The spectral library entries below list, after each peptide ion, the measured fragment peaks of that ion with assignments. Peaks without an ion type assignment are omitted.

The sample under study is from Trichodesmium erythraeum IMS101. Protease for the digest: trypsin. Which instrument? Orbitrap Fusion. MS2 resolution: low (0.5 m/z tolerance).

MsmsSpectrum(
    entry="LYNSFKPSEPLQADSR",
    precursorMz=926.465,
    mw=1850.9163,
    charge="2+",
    mz_array=np.array([249.05,262.11,460.22,786.41,787.41,850.46,1002.43,1099.52,1100.42]),
    intensity_array=np.array([0.14,0.18,0.09,0.23,0.09,0.09,0.13,1.00,0.37]),
    assignment=["a2","y2","b4-18","y7","y7 M+1","b7","y9","y10","y10 M+1"]
)
Confidence: 95%

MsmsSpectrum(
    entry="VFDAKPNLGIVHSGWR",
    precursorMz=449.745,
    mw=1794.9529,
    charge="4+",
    mz_array=np.array([157.10,159.13,175.17,219.15,361.16,456.22,462.72,488.20,505.27,517.54,544.27,618.32,642.34,741.40,911.51,1024.59]),
    intensity_array=np.array([0.30,0.28,1.00,0.47,0.53,0.37,0.32,0.29,0.86,0.29,0.28,0.50,0.62,0.59,0.47,0.33]),
    assignment=["y1-18","imm. W","y1","a2","y2","y8^2","b9-18^2","y4-17","y4","y14^3","b5-17","y11^2","y5","y6","y8","y9"]
)
Confidence: 99%

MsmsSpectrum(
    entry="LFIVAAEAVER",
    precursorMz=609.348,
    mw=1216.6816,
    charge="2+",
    mz_array=np.array([175.20,233.21,261.17,287.12,304.24,374.25,375.27,403.23,445.21,474.23,475.20,585.29,586.33,587.32,603.32,604.28,674.34,675.36,745.38,827.43,844.44,845.41,957.50,958.47,1104.59]),
    intensity_array=np.array([0.14,0.62,0.66,0.05,0.04,0.15,0.04,0.07,0.05,0.21,0.03,0.03,0.10,0.03,0.17,0.06,0.36,0.10,0.99,0.03,1.00,0.36,0.50,0.26,0.05]),
    assignment=["y1","a2","b2","y2-17","y2","b3","b3 M+1","y3","a4","y4","y4 M+1","y5-18","y5-17","y5-17 M+1","y5","y5 M+1","y6","y6 M+1","y7","y8-17","y8","y8 M+1","y9","y9 M+1","y10"]
)
Confidence: 99%

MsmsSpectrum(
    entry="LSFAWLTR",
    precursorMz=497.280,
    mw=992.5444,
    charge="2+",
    mz_array=np.array([158.10,159.07,173.18,175.17,183.14,201.13,258.09,276.14,330.21,372.20,389.24,390.27,419.19,558.26,559.27,575.30,629.29,646.32,776.40,793.40,862.46,880.43]),
    intensity_array=np.array([0.04,0.13,0.27,0.21,0.07,0.36,0.10,0.15,0.16,0.08,0.32,0.07,0.04,0.10,0.03,1.00,0.05,0.85,0.04,0.96,0.09,0.87]),
    assignment=["y1-17","imm. W","a2","y1","b2-18","b2","y2-18","y2","b3-18","y3-17","y3","y3 M+1","b4","y4-17","y4-17 M+1","y4","y5-17","y5","y6-17","y6","y7-18","y7"]
)
Confidence: 99%